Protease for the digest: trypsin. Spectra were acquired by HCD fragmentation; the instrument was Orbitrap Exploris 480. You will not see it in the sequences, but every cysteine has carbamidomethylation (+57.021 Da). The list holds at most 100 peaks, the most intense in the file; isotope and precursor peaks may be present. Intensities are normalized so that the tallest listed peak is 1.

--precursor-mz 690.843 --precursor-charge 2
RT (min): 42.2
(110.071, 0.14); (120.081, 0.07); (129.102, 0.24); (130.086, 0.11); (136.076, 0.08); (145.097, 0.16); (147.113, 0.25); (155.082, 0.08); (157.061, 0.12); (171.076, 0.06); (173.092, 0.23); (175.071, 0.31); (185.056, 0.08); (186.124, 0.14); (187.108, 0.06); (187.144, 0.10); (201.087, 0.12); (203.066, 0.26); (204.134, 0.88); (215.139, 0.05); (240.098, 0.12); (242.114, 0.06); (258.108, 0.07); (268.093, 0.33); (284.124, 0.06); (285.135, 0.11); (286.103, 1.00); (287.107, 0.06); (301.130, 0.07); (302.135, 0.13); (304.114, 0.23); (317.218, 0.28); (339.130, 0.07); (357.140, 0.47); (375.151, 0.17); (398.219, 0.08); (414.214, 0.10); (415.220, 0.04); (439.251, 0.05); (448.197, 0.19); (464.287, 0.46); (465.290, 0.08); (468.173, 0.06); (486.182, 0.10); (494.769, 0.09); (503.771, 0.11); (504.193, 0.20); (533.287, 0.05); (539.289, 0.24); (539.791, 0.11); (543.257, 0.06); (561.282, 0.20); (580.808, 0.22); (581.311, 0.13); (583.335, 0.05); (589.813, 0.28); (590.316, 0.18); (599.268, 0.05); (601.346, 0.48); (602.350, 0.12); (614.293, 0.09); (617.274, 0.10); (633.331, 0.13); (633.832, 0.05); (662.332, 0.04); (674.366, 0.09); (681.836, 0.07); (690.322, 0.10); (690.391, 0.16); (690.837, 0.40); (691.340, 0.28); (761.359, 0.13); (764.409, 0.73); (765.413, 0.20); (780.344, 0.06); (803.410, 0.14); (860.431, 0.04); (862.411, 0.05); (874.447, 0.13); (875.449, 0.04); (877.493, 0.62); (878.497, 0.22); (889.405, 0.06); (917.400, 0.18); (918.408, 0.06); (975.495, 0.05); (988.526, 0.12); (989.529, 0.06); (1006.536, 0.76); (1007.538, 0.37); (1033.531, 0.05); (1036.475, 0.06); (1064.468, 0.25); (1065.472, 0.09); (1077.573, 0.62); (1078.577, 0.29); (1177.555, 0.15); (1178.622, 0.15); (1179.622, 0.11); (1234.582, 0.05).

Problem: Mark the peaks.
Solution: 147.113 = y1+, 204.134 = y2+, 317.218 = y3+, 464.287 = y4+, 601.346 = y5+, 764.409 = y6+, 877.493 = y7+, 439.251 = y7++, 1006.536 = y8+, 503.771 = y8++, 1077.573 = y9+, 539.289 = y9++, 1178.622 = y10+, 589.813 = y10++, 633.331 = y11++, 203.066 = b2+, 304.114 = b3+, 375.151 = b4+, 504.193 = b5+, 617.274 = b6+, 780.344 = b7+, 917.400 = b8+, 1064.468 = b9+, 1177.555 = b10+, 1234.582 = b11+, 129.102 = y1-H2O+, 130.086 = y1-NH3+, 186.124 = y2-H2O+, 187.108 = y2-NH3+, 988.526 = y8-H2O+, 494.769 = y8-H2O++, 580.808 = y10-H2O++, 185.056 = b2-H2O+, 286.103 = b3-H2O+, 357.140 = b4-H2O+, 486.182 = b5-H2O+, 599.268 = b6-H2O+, 175.071 = a2+, 889.405 = a8+, 1036.475 = a9+, 681.836 = precursor-H2O++, 145.097 = internal-TA-CO, 155.082 = internal-TA-H2O, 173.092 = internal-TA, 201.087 = internal-AE, 284.124 = internal-TAE-H2O, 285.135 = internal-HF, 301.130 = internal-YH, 302.135 = internal-TAE, 398.219 = internal-HFI, 414.214 = internal-LYH, 415.220 = internal-TAEL, 448.197 = internal-YHF, 543.257 = internal-ELYH, 561.282 = internal-LYHF, 110.071 = imm(H), 120.081 = imm(F), 136.076 = imm(Y), 287.107 = b3-H2O+ iso1, 465.290 = y4+ iso1, 539.791 = y9++ iso1, 581.311 = y10-H2O++ iso1, 590.316 = y10++ iso1, 602.350 = y5+ iso1, 633.832 = y11++ iso1, 765.413 = y6+ iso1, 878.497 = y7+ iso1, 918.408 = b8+ iso1, 989.529 = y8-H2O+ iso1, 1007.538 = y8+ iso1, 1065.472 = b9+ iso1, 1078.577 = y9+ iso1, 1179.622 = y10+ iso1

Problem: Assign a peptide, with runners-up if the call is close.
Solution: DSTAELYHFIGK
P(correct): 99%
Next best: nothing close

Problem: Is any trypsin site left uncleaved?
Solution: None.

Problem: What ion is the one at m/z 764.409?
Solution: The ion y6+ gives the peak at m/z 764.409; it corresponds to the last 6 residues (YHFIGK), charge 1+.

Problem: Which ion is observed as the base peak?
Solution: The peak at m/z 286.103 belongs to b3-H2O+, i.e. the first 3 residues (DST), charge 1+ after loss of water.

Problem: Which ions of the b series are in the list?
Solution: b2, b3, b4, b5, b6, b7, b8, b9, b10 and b11.